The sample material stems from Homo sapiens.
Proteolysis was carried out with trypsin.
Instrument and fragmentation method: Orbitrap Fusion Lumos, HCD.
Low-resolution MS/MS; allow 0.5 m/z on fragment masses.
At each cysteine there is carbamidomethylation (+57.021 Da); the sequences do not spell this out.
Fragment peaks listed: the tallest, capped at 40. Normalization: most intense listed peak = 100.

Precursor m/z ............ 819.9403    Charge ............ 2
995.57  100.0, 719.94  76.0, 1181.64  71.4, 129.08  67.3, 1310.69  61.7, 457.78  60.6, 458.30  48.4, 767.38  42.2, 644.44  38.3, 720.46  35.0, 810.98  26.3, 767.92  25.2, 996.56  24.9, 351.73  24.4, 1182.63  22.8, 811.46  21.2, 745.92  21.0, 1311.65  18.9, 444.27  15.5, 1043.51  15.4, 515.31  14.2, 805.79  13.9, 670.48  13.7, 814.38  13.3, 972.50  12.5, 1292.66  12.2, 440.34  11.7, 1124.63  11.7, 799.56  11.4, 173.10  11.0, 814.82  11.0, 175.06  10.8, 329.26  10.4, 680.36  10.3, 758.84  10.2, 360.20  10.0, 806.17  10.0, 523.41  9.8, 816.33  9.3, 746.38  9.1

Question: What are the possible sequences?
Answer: SLKEGEPVEFTFKK (confident)

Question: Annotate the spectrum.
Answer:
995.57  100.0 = y8, 719.94  76.0 = y12(2+), 1181.64  71.4 = y10, 129.08  67.3 = y1-H2O, 1310.69  61.7 = y11, 457.78  60.6 = unassigned, 458.30  48.4 = b4, 767.38  42.2 = unassigned, 644.44  38.3 = b6, 720.46  35.0 = unassigned, 810.98  26.3 = precursor-H2O(2+), 767.92  25.2 = unassigned, 996.56  24.9 = y8 iso1, 351.73  24.4 = unassigned, 1182.63  22.8 = y10 iso1, 811.46  21.2 = unassigned, 745.92  21.0 = unassigned, 1311.65  18.9 = y11 iso1, 444.27  15.5 = unassigned, 1043.51  15.4 = unassigned, 515.31  14.2 = b5, 805.79  13.9 = unassigned, 670.48  13.7 = y5, 814.38  13.3 = unassigned, 972.50  12.5 = unassigned, 1292.66  12.2 = y11-H2O, 440.34  11.7 = b4-H2O, 1124.63  11.7 = y9, 799.56  11.4 = y6, 173.10  11.0 = a2, 814.82  11.0 = unassigned, 175.06  10.8 = unassigned, 329.26  10.4 = b3, 680.36  10.3 = unassigned, 758.84  10.2 = unassigned, 360.20  10.0 = unassigned, 806.17  10.0 = unassigned, 523.41  9.8 = y4, 816.33  9.3 = unassigned, 746.38  9.1 = unassigned

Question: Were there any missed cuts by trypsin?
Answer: Cleavage was missed after K3 and K13, for a total of 2.

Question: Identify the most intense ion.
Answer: The peak at m/z 995.57 is assigned to y8, which represents the last 8 residues (PVEFTFKK), charge 1+.

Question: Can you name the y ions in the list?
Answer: y4, y5, y6, y8, y9, y10, y11 and y12.

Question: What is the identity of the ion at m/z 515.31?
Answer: Assignment for m/z 515.31: b5, i.e. the first 5 residues (SLKEG), charge 1+.